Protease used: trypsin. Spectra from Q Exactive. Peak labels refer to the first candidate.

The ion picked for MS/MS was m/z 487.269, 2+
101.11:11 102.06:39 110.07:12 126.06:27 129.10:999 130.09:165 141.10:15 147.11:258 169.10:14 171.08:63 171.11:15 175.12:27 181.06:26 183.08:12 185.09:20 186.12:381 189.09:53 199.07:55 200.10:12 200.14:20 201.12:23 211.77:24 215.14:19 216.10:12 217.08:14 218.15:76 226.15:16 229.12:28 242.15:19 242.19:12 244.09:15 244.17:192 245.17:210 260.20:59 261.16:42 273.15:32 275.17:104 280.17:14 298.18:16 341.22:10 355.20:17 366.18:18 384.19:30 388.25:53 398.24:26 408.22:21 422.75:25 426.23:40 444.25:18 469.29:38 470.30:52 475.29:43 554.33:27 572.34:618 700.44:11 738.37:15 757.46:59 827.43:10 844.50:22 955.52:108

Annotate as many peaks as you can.
147.11 [y1], 218.15 [y2], 275.17 [y3], 388.25 [y4], 475.29 [y5], 572.34 [y6], 700.44 [y7], 757.46 [y8], 422.75 [y9 2+], 217.08 [b2], 827.43 [b9], 129.10 [y1-H2O], 130.09 [y1-NH3], 200.14 [y2-H2O], 201.12 [y2-NH3], 554.33 [y6-H2O], 199.07 [b2-H2O], 384.19 [b4-H2O], 738.37 [b8-H2O], 102.06 [a1], 189.09 [a2], 242.15 [int. LGA], 273.15 [int. SGK], 280.17 [int. PSL-H2O], 298.18 [int. PSL], 355.20 [int. PSLG], 426.23 [int. PSLGA], 101.11 [imm(K)]

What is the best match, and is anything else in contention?
ESGKPSLGAK (very strong)

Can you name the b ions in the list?
b2 and b9.